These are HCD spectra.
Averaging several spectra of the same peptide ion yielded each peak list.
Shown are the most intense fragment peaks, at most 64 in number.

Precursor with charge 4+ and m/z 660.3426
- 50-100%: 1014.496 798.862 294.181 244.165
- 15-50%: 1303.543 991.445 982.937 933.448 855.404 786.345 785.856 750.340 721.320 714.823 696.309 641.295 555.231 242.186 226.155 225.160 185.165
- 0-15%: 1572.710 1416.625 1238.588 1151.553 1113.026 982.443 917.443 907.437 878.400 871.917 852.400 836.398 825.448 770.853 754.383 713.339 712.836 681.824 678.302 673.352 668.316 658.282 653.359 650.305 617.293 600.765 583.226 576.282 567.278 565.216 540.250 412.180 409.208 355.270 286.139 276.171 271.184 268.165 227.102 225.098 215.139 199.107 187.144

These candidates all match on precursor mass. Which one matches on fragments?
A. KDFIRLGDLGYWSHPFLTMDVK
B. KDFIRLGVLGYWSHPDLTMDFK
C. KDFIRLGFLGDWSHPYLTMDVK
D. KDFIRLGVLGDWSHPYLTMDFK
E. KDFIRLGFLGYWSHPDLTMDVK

D
b and y ions matched in the spectrum: 1 for A, 8 for B, 1 for C, 14 for D and 1 for E.

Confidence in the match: almost certain
What each peak is: b2-NH3 227.10, y2-H2O 276.17, int LGD 286.14, y2 294.18, y3 409.21, y4 540.25, y9-H2O++ 567.28, y9++ 576.28, y5 641.30, y11++ 712.84, y11++ iso1 713.34, int PYLTMD 721.32, y6 754.38, y13++ 798.86, y14++ 855.40, y7 917.44, y16++ 933.45, y8 1014.50, y9 1151.55, y10 1238.59